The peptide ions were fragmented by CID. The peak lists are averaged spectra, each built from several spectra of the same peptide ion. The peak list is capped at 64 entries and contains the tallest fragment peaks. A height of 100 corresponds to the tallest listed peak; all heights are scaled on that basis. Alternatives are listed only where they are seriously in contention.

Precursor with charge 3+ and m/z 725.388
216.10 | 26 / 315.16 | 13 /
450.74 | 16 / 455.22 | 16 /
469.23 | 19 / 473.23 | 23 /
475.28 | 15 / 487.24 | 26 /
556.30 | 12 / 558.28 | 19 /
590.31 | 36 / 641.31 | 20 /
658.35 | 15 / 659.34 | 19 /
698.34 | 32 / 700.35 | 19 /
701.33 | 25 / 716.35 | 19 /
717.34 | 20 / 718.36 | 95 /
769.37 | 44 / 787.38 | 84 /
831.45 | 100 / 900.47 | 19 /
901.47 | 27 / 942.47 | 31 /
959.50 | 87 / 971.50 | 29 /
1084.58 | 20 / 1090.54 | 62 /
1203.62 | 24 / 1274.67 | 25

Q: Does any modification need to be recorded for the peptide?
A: No reportable modification.

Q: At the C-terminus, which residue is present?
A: The residue is lysine (K).

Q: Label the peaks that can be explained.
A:
831.45,y_7
718.36,y_6
959.50,y_8
787.38,b_9
1090.54,y_9
769.37,b_9-H2O
590.31,y_5
698.34,b_8-H2O
942.47,y_8-NH3
971.50,b_11
216.10,b_2
487.24,b_5
701.33,y_6-NH3
1274.67,y_11
1203.62,y_10
641.31,b_7-H2O
1084.58,b_12
558.28,b_6
716.35,b_8
469.23,b_5-H2O
900.47,b_10
700.35,y_6-H2O
475.28,y_4
315.16,b_3

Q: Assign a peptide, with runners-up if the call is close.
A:
1. SQVTAATGAIALMQLQDNLTK, 0.99

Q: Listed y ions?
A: y4, y5, y6, y7, y8, y9, y10 and y11.